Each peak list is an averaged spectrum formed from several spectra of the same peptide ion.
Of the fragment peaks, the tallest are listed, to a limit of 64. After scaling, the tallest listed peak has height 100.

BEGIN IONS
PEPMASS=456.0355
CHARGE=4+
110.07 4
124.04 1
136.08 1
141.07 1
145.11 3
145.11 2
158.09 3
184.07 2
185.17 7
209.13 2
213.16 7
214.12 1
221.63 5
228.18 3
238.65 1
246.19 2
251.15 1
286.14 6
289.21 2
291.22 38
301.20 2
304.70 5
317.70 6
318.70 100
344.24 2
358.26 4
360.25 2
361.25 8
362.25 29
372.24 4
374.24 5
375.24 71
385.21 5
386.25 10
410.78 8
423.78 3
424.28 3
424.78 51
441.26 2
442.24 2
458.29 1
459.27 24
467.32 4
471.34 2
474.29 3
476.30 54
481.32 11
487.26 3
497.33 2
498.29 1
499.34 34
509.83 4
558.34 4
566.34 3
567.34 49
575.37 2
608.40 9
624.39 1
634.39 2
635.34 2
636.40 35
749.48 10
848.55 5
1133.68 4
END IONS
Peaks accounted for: 291.22 y1 +K(itraq4); 362.25 y2 +A; 476.30 y3 +N; 238.65 y3^2; 575.37 y4 +V; 386.25 b3 +(itraq4)-AGI; 499.34 b4 +L; 636.40 b5 +H; 318.70 b5^2; 749.48 b6 +I; 375.24 b6^2; 848.55 b7 +V; 424.78 b7^2; 481.32 b8^2 +I; 509.83 b9^2 +G; 1133.68 b10 +D; 567.34 b10^2; 344.24 y2-H2O; 458.29 y3-H2O; 459.27 y3-NH3; 558.34 y4-NH3; 358.26 a3; 471.34 a4; 608.40 a5; 185.17 int(IV-CO); 213.16 int(IV); 214.12 int(VN); 251.15 int(LH); 286.14 int(IGD); 385.21 int(VIGD); 110.07 immonium H; 145.11 tag ion
Matches:
  (itraq4)-AGILHIVIGDLVNAK(itraq4)	firm
PTMs: an iTRAQ 4-plex tag on the N-terminus and an iTRAQ 4-plex tag on K15 | Intensity explained: 86% | Stretches of unproven order: A1-I3

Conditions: This sample is of Plasmodium falciparum origin. Tandem mass spectra were obtained by HCD.